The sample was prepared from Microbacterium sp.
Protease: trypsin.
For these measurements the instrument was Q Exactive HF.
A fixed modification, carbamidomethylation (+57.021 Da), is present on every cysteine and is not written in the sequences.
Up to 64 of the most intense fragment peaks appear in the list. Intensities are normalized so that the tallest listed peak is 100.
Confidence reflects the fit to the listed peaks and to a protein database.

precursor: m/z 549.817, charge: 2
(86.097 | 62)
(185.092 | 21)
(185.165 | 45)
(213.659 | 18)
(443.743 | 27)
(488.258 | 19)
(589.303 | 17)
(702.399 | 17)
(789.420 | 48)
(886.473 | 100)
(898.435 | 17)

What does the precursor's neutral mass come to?
By the relation M = (m/z − 1.00728) × 2, M is 1097.619 Da.

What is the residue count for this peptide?
Its length is 10 residues.

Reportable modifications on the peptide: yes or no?
No reportable modification.

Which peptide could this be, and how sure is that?
VIPSLTNQAR - 0.99

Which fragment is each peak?
* 86.097 = immonium L/I
* 185.092 = int(PS)
* 185.165 = a2
* 443.743 = y8^2
* 488.258 = y4
* 589.303 = y5
* 789.420 = y7
* 886.473 = y8